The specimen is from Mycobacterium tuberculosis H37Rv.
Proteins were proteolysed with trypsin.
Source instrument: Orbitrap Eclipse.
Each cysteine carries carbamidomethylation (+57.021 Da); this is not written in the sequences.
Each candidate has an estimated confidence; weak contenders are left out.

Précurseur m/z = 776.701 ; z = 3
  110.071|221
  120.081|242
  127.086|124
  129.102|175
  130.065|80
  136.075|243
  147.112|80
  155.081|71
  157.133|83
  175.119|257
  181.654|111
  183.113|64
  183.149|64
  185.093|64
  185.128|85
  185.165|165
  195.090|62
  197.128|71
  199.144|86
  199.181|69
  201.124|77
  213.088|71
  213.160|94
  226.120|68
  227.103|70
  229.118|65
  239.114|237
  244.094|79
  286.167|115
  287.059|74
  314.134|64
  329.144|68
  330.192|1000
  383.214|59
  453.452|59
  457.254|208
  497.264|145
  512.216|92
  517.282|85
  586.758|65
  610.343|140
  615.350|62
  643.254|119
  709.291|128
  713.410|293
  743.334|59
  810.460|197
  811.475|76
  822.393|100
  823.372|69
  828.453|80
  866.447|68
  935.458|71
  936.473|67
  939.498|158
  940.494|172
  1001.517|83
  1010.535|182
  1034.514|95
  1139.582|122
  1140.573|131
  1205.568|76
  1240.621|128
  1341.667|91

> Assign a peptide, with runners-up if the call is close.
{"THADSMVSSATTEAESILNHAR": "99%"}

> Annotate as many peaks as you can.
175.12 is y1 +R, 383.21 is y3 +HA, 497.26 is y4 +N, 610.34 is y5 +L, 810.46 is y7 +SI, 939.50 is y8 +E, 1010.54 is y9 +A, 1139.58 is y10 +E, 1240.62 is y11 +T, 1341.67 is y12 +T, 239.11 is b2 +TH, 512.22 is b5 +ADS, 643.25 is b6 +M, 110.07 is imm(H), 940.49 is y8 iso1

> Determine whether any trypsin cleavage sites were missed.
None present.